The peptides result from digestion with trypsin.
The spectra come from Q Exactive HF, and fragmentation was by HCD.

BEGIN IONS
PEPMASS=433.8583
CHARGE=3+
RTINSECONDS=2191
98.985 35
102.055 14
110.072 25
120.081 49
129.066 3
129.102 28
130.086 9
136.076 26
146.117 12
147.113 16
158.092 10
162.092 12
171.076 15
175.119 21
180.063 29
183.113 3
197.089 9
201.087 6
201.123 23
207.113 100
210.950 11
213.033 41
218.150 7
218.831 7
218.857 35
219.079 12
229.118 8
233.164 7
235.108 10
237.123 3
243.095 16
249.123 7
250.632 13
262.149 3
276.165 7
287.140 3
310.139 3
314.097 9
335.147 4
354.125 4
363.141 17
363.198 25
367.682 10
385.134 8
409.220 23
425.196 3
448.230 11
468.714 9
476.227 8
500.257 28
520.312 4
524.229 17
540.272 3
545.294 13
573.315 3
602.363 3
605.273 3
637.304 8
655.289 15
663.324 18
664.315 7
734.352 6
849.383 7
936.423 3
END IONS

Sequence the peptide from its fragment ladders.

The neutral mass calculated from the precursor m/z 433.8583 and charge 3+ is 1298.553 Da.

y series, C-terminal residue first, counted from water plus a proton (19.018):
y1 175.119: +156.101 = R
y2 276.165: +101.046 = T
y3 363.198: +87.033 = S
y4 500.257: +137.059 = H
y5 663.324: +163.067 = Y
y6 734.352: +71.028 = A
y7 849.383: +115.031 = D
y8 936.423: +87.040 = S
Taking the last y ion from MH+ leaves 363.14 = an unassigned stretch

These singly charged ions give only part of the sequence: [363.14 Da]SDAYHSTR.

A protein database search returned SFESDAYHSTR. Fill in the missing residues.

363.14 Da is SFE, whose residues add up to 363.143.
Whole peptide: calculated 1298.553 Da, measured 1298.553.

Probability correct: 99%
Fragment annotation:
ion	m/z
y1	175.119
y2	276.165
y3	363.198
y4	500.257
y4 2+	250.632
y5	663.324
y6	734.352
y6 2+	367.682
y7	849.383
y7 2+	425.196
y8	936.423
y8 2+	468.714
b2	235.108
y1-NH3	158.092
y9-H2O 2+	524.229
a2	207.113
Imm-E	102.055
Imm-H	110.072
Imm-F	120.081
Imm-Y	136.076